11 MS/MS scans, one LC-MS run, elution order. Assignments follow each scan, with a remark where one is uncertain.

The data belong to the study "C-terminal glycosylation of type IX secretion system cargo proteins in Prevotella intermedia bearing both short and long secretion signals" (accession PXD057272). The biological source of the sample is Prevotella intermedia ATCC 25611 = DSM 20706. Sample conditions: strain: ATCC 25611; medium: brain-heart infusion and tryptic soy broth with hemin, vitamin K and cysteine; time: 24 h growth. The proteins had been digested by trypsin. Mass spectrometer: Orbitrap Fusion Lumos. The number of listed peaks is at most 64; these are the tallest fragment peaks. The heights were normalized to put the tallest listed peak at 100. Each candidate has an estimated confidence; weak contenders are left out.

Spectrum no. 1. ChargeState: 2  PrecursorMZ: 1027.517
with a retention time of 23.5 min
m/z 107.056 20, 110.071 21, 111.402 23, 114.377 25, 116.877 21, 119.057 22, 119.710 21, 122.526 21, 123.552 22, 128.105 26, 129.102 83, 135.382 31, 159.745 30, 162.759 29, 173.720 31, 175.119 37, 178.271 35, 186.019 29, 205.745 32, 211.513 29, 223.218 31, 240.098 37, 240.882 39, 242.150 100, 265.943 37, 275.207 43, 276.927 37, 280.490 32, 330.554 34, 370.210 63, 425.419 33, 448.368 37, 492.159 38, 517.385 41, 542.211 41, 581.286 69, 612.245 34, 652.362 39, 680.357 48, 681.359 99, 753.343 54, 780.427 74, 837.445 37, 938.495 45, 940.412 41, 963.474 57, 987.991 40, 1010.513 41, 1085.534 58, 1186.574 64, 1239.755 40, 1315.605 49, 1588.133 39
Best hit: LQQQLQETGFKGEEM[+31.9898]KK
Probability correct: 35%
Ions assigned: [(242.150, "b2"), (129.102, "y1-H2O"), (1186.574, "y10"), (370.210, "b3"), (1085.534, "y9"), (753.343, "y6"), (1315.605, "y11"), (275.207, "y2"), (1010.513, "y8-H2O")]

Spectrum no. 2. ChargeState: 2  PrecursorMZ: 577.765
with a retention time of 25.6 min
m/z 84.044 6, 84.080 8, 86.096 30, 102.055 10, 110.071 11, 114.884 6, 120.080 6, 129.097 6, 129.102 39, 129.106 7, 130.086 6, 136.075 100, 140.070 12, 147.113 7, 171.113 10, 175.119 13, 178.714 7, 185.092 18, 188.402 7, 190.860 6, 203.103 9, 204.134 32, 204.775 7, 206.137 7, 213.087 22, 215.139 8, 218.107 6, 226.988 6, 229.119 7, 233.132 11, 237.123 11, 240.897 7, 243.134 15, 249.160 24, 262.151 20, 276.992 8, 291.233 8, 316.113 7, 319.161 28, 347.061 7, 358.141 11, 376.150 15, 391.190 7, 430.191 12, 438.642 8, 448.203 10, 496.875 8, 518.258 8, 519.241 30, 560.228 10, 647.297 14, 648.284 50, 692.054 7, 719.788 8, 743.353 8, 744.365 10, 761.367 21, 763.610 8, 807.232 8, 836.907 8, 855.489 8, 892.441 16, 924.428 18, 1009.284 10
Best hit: ETYLEAEN[+0.9840]GK
Probability correct: 99%
Elemental formula: C49H75N11O21 | Share of listed intensity explained: 56% | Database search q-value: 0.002 | Order taken from the database: E1-T2
Ions assigned: [(136.075, "imm Y"), (648.284, "y6"), (129.102, "y1-H2O"), (204.134, "y2"), (86.096, "imm L/I"), (519.241, "y5"), (319.161, "y3"), (213.087, "b2-H2O"), (761.367, "y7"), (924.428, "y8"), (376.150, "b3-H2O"), (243.134, "int LE"), (430.191, "y4-H2O"), (448.203, "y4"), (102.055, "a1"), (203.103, "a2"), (215.139, "int LE-CO"), (84.080, "imm K-NH3"), (743.353, "y7-H2O"), (316.113, "int AEN[+0.9840]"), (147.113, "y1"), (130.086, "y1-NH3"), (84.044, "imm E-H2O")]

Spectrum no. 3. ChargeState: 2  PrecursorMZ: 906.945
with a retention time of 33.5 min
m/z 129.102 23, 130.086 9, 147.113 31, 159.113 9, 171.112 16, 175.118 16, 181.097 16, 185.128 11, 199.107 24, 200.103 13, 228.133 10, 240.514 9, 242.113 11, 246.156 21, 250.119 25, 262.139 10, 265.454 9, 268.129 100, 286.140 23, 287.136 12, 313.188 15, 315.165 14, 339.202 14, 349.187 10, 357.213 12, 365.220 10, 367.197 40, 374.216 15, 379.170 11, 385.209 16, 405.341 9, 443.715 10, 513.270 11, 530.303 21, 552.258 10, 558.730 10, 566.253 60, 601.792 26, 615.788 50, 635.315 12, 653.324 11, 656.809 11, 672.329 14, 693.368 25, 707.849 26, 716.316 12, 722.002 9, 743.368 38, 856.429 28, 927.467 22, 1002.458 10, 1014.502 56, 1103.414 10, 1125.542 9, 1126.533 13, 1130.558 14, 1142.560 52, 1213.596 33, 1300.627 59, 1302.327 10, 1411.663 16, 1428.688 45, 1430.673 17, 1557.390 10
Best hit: [+26.0157]-ATSVQSAQSAYYGVQAR
Probability correct: 90%
Share of listed intensity explained: 56% | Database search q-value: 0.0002 | Order taken from the database: A1-T2, G13-V14
Ions assigned: [(268.129, "b3-H2O"), (1300.627, "y12"), (1014.502, "y9"), (1142.560, "y10"), (1428.688, "y13"), (367.197, "b4-H2O"), (1213.596, "y11"), (856.429, "y7"), (693.368, "y6"), (199.107, "b2"), (286.140, "b3"), (927.467, "y8"), (530.303, "y5"), (246.156, "y2"), (181.097, "b2-H2O"), (1411.663, "y13-NH3"), (171.112, "a2"), (175.118, "y1"), (385.209, "b4"), (374.216, "y3"), (315.165, "int SVQ"), (200.103, "int AQ"), (287.136, "int QSA"), (357.213, "a4"), (513.270, "b5"), (653.324, "b7-H2O"), (228.133, "int VQ"), (1125.542, "y10-NH3")]

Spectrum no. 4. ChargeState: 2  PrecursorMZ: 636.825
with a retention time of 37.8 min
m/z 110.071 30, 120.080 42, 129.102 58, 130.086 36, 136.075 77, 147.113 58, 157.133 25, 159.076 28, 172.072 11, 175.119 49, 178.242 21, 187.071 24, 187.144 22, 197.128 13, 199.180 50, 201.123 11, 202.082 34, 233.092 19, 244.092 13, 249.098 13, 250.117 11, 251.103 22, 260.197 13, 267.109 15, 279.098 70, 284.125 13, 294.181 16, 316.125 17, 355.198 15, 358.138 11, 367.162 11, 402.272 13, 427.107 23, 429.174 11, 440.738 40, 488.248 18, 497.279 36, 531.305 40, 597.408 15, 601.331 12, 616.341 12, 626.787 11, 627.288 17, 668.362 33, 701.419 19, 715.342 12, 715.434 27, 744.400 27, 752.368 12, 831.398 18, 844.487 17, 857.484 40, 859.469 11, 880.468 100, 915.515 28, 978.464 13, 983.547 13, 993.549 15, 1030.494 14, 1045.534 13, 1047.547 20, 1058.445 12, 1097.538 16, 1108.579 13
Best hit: DAGNAE[+14.0157]AEVAALK
Probability correct: 45%
Other possibilities: DAGNAEAE[+14.0157]VAALK [45%]
Positional isomers that this scan does not fully resolve.
Ions assigned (first sequence): [(147.113, "y1"), (129.102, "y1-H2O"), (130.086, "y1-NH3"), (159.076, "a2"), (915.515, "y9"), (187.071, "b2"), (701.419, "y7"), (844.487, "y8"), (260.197, "y2"), (244.092, "b3"), (402.272, "y4"), (358.138, "b4"), (429.174, "b5")]
Probably co-isolated: YDLPARDFFK, charge 2, m/z 636.32; its peaks: b2 279.098, y2 294.181, b7 831.398, y7 880.468, b8 978.464, y8 993.549, y9 1108.579

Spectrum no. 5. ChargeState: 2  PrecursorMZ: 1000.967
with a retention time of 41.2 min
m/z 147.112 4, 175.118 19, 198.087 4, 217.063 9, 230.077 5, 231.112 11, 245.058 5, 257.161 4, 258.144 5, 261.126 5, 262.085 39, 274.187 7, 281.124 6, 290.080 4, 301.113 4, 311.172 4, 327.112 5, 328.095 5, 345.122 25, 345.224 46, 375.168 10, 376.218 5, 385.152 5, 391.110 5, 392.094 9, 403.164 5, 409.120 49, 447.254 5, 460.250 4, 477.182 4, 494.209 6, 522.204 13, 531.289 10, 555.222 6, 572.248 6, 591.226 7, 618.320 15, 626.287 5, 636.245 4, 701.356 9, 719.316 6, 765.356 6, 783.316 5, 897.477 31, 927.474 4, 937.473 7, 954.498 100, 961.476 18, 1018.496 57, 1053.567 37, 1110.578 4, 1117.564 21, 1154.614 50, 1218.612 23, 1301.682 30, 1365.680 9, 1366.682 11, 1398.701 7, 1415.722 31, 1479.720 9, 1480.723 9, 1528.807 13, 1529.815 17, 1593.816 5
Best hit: MNM[+31.9898]LNFTVGPVM[+15.9949]SADAVR
Probability correct: 80%
Other possibilities: M[+31.9898]NMLNFTVGPVM[+15.9949]SADAVR [10%]
Positional isomers that this scan does not fully resolve.
Ions assigned (first sequence): [(954.498, "y10-CH4SO"), (1018.496, "y10"), (1154.614, "y12-CH4SO"), (409.120, "b3"), (345.224, "y3"), (1053.567, "y11-CH4SO"), (1415.722, "y14-CH4SO"), (897.477, "y9-CH4SO"), (1301.682, "y13-CH4SO"), (1218.612, "y12"), (1117.564, "y11"), (175.118, "y1"), (961.476, "y9"), (1529.815, "y15-CH4SO M+1"), (618.320, "y6"), (1528.807, "y15-CH4SO"), (522.204, "b4"), (1366.682, "y13 M+1"), (531.289, "y5"), (1365.680, "y13"), (392.094, "b3-NH3"), (701.356, "y7-CH4SO"), (1480.723, "y14 M+1"), (1479.720, "y14"), (274.187, "y2"), (494.209, "a4"), (765.356, "y7"), (258.144, "int TVG"), (391.110, "b3-H2O"), (783.316, "b6"), (636.245, "b5"), (257.161, "y2-NH3"), (460.250, "y4")]

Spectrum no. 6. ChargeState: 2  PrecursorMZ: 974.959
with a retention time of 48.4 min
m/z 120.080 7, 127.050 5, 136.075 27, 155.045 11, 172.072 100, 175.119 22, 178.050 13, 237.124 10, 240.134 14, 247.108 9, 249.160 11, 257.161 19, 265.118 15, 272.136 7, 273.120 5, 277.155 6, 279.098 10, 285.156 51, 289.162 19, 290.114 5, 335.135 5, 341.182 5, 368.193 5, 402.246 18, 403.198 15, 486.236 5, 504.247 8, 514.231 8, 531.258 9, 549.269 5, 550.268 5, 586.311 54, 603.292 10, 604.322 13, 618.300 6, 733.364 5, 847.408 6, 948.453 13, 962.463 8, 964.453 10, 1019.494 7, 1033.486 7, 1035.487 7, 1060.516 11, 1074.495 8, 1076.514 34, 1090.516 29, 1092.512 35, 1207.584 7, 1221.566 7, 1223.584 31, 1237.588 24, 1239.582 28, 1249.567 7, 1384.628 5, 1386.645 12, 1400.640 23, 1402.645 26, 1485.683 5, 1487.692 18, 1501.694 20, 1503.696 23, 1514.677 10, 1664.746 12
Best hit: GNLYTYFGTTNEWINR
Probability correct: 75%
Ions assigned: [(172.072, "b2"), (285.156, "b3"), (1090.516, "y9"), (136.075, "imm Y"), (1237.588, "y10"), (1400.640, "y11"), (175.119, "y1"), (1501.694, "y12"), (257.161, "a3"), (289.162, "y2"), (402.246, "y3"), (265.118, "int YT"), (1664.746, "y13"), (249.160, "int LY-CO"), (155.045, "b2-NH3"), (237.124, "int YT-CO"), (531.258, "b5-H2O"), (247.108, "int YT-H2O"), (272.136, "y2-NH3"), (1033.486, "y8"), (120.080, "imm F"), (277.155, "int LY"), (549.269, "b5")]

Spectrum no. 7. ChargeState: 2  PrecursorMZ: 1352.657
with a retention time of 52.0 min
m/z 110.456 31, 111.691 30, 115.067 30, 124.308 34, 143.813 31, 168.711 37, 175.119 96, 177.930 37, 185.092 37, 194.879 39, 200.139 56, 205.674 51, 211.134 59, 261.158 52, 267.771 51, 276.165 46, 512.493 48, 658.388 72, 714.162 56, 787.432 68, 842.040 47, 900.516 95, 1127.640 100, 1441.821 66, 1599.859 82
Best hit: ADNLGNENNYSASNIQVLEGLE[+14.0157]AVR
Probability correct: 35%
Ions assigned: [(1127.640, "y10"), (175.119, "y1"), (900.516, "y8"), (1599.859, "y15"), (658.388, "y6"), (787.432, "y7")]

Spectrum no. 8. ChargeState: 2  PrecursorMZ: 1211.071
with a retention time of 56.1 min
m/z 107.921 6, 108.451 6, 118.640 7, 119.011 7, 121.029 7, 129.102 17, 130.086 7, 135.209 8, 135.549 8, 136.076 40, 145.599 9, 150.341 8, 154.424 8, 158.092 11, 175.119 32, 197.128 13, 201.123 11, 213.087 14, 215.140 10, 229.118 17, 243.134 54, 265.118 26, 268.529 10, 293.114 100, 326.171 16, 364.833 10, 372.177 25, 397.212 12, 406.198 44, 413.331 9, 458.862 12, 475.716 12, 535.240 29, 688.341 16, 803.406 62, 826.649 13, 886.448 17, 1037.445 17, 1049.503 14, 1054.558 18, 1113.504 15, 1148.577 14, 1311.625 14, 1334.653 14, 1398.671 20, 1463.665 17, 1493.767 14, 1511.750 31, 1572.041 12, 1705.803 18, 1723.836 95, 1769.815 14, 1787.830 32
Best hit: YELEVPDLSYVYM[+15.9949]PW[+15.9949]ISER
Probability correct: 35%
Ions assigned: [(293.114, "b2"), (1723.836, "y14-CH4SO"), (803.406, "y6"), (406.198, "b3"), (136.076, "imm Y"), (1787.830, "y14"), (175.119, "y1"), (1511.750, "y12-CH4SO"), (535.240, "b4"), (265.118, "a2"), (372.177, "int ELE"), (1398.671, "y11-CH4SO"), (886.448, "y7-CH4SO"), (326.171, "int EVP"), (688.341, "y5-H2O"), (1113.504, "y8"), (1148.577, "y9-CH4SO"), (1049.503, "y8-CH4SO"), (1769.815, "y14-H2O"), (158.092, "y1-NH3")]

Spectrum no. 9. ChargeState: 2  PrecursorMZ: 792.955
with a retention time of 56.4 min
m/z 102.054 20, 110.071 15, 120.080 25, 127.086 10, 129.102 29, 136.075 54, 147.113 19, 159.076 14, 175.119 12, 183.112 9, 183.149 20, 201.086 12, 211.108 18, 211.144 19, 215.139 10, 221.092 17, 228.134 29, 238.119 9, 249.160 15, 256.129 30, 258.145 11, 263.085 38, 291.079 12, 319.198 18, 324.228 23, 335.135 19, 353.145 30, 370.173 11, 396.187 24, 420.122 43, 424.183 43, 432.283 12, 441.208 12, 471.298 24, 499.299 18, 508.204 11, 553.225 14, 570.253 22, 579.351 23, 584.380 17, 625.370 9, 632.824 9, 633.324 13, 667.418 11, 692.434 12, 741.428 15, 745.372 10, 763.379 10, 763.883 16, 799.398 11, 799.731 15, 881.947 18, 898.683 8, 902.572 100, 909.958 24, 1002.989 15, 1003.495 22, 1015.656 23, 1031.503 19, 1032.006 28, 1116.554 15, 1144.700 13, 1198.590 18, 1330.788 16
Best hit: [+26.0157]-QTNAEIPIIFLTAK
Probability correct: 90%
Share of listed intensity explained: 45% | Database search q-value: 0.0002 | Order taken from the database: Q1-T2, P7-I8, T12-A13
Ions assigned: [(902.572, "y8"), (424.183, "b4-NH3"), (353.145, "b3-NH3"), (256.129, "b2"), (228.134, "a2"), (129.102, "y1-H2O"), (120.080, "imm F"), (471.298, "int PIIF"), (579.351, "y5"), (1015.656, "y9"), (324.228, "int IPI"), (570.253, "b5"), (102.054, "imm E"), (147.113, "y1"), (319.198, "y3"), (584.380, "int PIIFL"), (553.225, "b5-NH3"), (1144.700, "y10"), (432.283, "y4"), (441.208, "b4"), (692.434, "y6"), (370.173, "b3"), (127.086, "a1"), (238.119, "b2-H2O")]

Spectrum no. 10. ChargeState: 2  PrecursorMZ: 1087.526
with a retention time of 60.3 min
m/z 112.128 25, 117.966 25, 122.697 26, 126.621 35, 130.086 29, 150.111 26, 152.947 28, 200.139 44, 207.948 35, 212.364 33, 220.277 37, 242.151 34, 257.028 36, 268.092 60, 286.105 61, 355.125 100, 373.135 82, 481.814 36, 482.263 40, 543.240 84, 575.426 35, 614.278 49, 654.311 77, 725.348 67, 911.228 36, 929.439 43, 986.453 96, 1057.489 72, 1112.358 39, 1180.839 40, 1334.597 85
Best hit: [+42.0106]-NESLGALINYAGGFAGDAYTK
Probability correct: 90%
Elemental formula: C97H144N24O33 | Share of listed intensity explained: 64% | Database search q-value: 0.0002 | Order taken from the database: N1-E2, L4-G5, N9-Y10, G13-F14, G16-D17, A18-K21
Ions assigned: [(355.125, "b3-H2O"), (986.453, "y10"), (1334.597, "y13"), (543.240, "b5"), (373.135, "b3"), (654.311, "y6"), (1057.489, "y11"), (725.348, "y7"), (286.105, "b2"), (268.092, "b2-H2O"), (614.278, "b6"), (929.439, "y9"), (482.263, "y4"), (242.151, "int LGA"), (130.086, "y1-NH3")]

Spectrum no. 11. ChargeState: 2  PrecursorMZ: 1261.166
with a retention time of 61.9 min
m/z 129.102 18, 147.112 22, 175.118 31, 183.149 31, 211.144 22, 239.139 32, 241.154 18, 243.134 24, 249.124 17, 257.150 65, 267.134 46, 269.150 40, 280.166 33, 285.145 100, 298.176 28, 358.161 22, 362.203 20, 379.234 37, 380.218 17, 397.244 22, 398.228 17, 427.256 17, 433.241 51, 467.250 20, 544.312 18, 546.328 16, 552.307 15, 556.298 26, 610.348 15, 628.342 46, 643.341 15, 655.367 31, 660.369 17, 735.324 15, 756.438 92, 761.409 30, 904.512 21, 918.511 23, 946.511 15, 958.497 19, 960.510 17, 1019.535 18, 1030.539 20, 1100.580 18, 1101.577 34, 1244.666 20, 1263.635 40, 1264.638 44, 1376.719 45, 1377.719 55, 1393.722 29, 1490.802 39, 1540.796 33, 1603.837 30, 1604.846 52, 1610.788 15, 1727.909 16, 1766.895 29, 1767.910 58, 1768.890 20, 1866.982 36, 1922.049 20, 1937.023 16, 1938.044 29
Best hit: ALLEEVVYN[+0.9840]ILYAASDKPLNER
Probability correct: 50%
Ions assigned: [(756.438, "y6"), (1767.910, "y15"), (1377.719, "y12 M+1"), (628.342, "y5"), (1376.719, "y12"), (1264.638, "y11 M+1"), (1263.635, "y11"), (175.118, "y1"), (655.367, "b6"), (556.298, "b5"), (358.161, "int EEV"), (958.497, "y8"), (1100.580, "y10"), (427.256, "b4")]